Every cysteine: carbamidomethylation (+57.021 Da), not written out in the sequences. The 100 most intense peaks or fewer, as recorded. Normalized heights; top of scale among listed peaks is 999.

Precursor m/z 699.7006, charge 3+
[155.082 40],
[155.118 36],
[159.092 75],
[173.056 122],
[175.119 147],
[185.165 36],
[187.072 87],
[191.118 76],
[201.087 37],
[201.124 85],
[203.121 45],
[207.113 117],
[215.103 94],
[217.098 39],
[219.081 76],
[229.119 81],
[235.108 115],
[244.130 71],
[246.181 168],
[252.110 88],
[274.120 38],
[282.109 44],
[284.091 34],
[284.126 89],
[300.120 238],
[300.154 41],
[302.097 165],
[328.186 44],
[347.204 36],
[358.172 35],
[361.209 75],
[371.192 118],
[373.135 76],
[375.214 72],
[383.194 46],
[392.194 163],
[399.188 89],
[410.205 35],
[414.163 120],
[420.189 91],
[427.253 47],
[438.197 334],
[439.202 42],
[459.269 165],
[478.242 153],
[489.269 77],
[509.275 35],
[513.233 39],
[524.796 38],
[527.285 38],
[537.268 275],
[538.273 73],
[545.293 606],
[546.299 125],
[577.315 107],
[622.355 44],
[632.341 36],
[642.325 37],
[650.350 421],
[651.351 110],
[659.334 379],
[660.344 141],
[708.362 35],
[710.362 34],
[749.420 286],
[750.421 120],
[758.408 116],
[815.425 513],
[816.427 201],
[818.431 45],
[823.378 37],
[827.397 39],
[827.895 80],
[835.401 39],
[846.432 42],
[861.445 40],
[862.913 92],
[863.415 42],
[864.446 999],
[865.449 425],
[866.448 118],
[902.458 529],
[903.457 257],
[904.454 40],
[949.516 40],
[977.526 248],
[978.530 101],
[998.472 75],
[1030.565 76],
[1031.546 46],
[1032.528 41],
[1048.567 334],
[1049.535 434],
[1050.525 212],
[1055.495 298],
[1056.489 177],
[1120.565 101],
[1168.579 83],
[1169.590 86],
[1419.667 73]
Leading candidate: PGPGEVLVDLAFSGVNPSDVK
How sure: 99%
PTMs: none | Elemental formula: C94H149N23O31 | Monoisotopic mass: 2096.0790 Da | Error: +0.5 ppm | Share of listed intensity explained: 72% | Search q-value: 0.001 | Protein's organism: Ruegeria pomeroyi | Precursor neutral mass: 2096.080 Da | Order not shown by the fragments: P1-G2, P3-E5, P17-S18, V20-K21
Peak annotations: 155.082 = b2 | 187.072 = int. GE | 201.124 = int. EV-CO | 207.113 = int. FS-CO | 215.103 = int. VD | 217.098 = int. FS-H2O | 229.119 = int. EV | 235.108 = int. FS | 244.130 = int. SGV | 246.181 = y2 | 282.109 = int. PSD-H2O | 284.126 = int. PGE | 300.120 = int. PSD | 300.154 = int. DLA | 328.186 = int. LVD | 358.172 = int. SGVN | 361.209 = y3 | 371.192 = y7-NH3^2 | 383.194 = int. PGEV | 399.188 = int. PSDV | 410.205 = a5 | 414.163 = int. NPSD | 420.189 = b5-H2O | 427.253 = int. VLVD | 438.197 = b5 | 439.202 = b5+i | 509.275 = a6 | 527.285 = y5-H2O | 537.268 = b6 | 538.273 = b6+i | 545.293 = y5 | 546.299 = y5+i | 622.355 = a7 | 632.341 = b7-H2O | 650.350 = b7 | 651.351 = b7+i | 659.334 = y6 | 749.420 = b8 | 750.421 = b8+i | 758.408 = y7 | 815.425 = y8 | 816.427 = y8+i | 846.432 = b9-H2O | 864.446 = b9 | 865.449 = b9+i | 866.448 = b9+2i | 902.458 = y9 | 903.457 = y9+i | 904.454 = y9+2i | 977.526 = b10 | 978.530 = b10+i | 1030.565 = b11-H2O | 1048.567 = b11 | 1049.535 = y10 | 1120.565 = y11

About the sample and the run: Organisms in this study: Alteromonas macleodii and Ruegeria pomeroyi DSS-3. Experimental condition: strain: DSS-3; material: cells; medium: acetate. Protease used: trypsin. Instrument used: Orbitrap Fusion.